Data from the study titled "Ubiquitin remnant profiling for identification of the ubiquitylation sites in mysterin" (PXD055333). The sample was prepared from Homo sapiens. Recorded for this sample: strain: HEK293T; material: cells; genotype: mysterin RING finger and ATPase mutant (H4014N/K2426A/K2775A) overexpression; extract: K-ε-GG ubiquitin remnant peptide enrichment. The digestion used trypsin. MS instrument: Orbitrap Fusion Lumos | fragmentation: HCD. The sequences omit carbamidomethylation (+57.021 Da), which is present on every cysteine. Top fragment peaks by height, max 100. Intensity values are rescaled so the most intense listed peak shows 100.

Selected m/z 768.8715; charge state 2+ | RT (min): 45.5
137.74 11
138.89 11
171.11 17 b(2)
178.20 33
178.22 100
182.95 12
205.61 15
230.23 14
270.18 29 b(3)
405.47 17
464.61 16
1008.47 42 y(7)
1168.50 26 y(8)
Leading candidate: AVVVCPK[+114.0429]DEDYK
Probability: 0.80
Competing matches: AVVVCPKDEDYK[+114.0429] (0.05)
Source protein: Heterogeneous nuclear ribonucleoprotein U (HNRNPU, Q00839) | Residues: 603-614 | Measured neutral mass: 1535.728 Da